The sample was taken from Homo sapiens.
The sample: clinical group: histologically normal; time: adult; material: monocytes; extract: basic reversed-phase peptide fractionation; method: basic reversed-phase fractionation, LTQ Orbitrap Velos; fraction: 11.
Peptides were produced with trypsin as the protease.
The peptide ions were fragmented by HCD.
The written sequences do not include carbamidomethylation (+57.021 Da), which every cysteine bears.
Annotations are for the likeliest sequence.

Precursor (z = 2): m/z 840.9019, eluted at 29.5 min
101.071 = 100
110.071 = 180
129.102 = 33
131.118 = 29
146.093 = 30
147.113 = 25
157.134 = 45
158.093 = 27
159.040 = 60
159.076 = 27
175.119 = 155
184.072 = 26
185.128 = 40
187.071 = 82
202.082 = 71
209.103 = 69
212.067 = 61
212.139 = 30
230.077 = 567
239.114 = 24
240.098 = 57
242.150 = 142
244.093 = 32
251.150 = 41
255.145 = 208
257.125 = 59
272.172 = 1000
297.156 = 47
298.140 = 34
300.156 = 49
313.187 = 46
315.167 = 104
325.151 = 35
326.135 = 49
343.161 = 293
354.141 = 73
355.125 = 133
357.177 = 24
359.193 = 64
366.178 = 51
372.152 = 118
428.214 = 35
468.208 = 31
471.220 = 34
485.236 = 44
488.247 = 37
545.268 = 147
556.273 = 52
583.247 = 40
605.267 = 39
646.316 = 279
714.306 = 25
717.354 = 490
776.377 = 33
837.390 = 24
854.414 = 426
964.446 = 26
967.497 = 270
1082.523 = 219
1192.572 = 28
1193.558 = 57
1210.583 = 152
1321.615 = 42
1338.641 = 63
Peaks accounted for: 175.119: y1 +R | 272.172: y2 +P | 488.247: y4 +SE | 545.268: y5 +G | 646.316: y6 +T | 717.354: y7 +A | 854.414: y8 +H | 967.497: y9 +L | 1082.523: y10 +D | 1210.583: y11 +Q | 1338.641: y12 +Q | 159.040: b1 +(+43.01)-D | 230.077: b2 +A | 343.161: b3 +L | 471.220: b4 +Q | 714.306: b6 +QD | 964.446: b8 +LH | 1193.558: b11 +ATG | 158.093: y1-NH3 | 255.145: y2-NH3 | 837.390: y8-NH3 | 1192.572: y11-H2O | 1321.615: y12-NH3 | 212.067: b2-H2O | 325.151: b3-H2O | 202.082: a2 | 315.167: a3 | 157.134: internal AL-CO | 159.076: internal TG | 185.128: internal AL | 209.103: internal HA | 242.150: internal LQ | 244.093: internal QD | 251.150: internal LH | 257.125: internal QQ | 313.187: internal ALQ | 357.177: internal QDL | 366.178: internal DLH | 372.152: internal QQD | 485.236: internal LQQD | 101.071: immonium Q | 110.071: immonium H
Plausible peptides:
1. (+43.01)-DALQQDLHATGSEPR (firm)
Theoretical neutral mass: 1679.7863 Da
Error: +1.7 ppm
Species: Homo sapiens
Neutral mass: 1679.789 Da
Order taken from the database: S12-E13